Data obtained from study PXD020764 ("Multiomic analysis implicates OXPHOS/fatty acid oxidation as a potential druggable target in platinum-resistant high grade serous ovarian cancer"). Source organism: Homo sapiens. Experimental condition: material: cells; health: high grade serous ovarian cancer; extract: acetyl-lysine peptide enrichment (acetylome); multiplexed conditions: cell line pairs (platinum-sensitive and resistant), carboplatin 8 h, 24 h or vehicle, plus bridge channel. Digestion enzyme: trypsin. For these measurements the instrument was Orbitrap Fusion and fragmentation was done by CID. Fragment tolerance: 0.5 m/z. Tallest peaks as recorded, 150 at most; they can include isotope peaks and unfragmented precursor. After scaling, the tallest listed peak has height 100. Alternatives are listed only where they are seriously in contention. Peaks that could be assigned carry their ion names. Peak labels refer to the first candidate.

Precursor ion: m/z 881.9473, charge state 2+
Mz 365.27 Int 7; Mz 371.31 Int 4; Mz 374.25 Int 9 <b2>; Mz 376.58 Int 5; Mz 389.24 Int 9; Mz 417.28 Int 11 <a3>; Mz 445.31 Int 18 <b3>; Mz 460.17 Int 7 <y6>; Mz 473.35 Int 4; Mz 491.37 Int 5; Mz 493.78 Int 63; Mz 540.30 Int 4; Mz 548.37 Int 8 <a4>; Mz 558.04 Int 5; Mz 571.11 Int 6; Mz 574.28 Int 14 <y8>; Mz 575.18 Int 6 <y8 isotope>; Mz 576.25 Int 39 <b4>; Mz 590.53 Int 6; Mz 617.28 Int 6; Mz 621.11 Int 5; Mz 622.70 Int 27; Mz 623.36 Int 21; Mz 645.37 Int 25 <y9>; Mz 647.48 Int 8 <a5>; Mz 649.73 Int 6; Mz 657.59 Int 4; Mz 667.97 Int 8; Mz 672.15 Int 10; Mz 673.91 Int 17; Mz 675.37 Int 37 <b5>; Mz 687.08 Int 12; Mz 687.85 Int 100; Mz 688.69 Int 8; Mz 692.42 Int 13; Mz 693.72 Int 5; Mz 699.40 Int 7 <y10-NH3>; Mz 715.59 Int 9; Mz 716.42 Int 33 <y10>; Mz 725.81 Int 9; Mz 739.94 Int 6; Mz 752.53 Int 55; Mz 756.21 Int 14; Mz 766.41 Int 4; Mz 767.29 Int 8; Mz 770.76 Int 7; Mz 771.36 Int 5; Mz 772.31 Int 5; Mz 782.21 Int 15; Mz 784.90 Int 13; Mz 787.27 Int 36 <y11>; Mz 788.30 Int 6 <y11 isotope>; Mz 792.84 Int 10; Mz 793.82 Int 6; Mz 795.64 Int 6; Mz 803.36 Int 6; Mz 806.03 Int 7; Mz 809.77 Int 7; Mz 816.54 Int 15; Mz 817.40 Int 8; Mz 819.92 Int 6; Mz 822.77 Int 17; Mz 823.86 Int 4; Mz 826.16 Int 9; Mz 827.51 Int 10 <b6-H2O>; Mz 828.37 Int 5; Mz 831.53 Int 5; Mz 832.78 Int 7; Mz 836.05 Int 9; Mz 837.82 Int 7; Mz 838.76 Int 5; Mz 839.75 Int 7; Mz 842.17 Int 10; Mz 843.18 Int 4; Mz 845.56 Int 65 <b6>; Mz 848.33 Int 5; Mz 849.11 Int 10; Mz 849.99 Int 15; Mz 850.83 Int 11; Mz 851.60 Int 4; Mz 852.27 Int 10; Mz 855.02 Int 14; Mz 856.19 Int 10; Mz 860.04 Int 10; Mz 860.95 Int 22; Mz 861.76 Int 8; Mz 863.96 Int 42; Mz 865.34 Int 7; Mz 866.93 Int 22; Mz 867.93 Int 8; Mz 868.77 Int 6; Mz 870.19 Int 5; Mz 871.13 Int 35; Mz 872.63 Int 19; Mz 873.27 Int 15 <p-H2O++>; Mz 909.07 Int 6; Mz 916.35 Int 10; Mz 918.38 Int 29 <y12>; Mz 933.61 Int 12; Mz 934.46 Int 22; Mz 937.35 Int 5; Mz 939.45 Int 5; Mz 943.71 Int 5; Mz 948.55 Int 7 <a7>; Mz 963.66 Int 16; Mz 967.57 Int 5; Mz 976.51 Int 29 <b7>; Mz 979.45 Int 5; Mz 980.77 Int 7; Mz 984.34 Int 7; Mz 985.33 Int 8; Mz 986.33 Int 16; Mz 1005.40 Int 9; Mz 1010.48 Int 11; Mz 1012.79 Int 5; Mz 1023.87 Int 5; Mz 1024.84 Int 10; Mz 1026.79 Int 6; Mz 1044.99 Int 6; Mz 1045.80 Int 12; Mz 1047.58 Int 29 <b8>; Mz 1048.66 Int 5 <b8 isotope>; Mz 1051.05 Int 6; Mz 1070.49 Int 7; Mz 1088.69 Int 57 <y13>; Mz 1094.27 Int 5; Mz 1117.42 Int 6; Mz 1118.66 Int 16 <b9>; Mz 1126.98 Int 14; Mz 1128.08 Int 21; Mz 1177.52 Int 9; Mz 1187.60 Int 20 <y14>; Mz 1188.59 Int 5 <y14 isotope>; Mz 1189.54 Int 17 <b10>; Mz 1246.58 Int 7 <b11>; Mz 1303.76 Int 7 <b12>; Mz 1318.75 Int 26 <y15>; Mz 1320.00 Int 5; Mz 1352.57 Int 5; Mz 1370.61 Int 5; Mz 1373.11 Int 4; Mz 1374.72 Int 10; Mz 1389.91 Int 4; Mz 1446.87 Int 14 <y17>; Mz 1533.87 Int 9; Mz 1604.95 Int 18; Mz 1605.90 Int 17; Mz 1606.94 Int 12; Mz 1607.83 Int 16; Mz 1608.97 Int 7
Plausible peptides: {"[TMT6plex]-SGAMVK[Acetyl]MAAAGGGGGGGR": "very strong"}
Monoisotopic mass: 1761.8817 Da
Mass error: -0.9 ppm
Matched intensity: 32%
Bond coverage: 12 of 17
Source protein: Heterogeneous nuclear ribonucleoprotein L (HNRNPL, P14866)
Location: 29-46
Residues the ladder does not order: G13-R18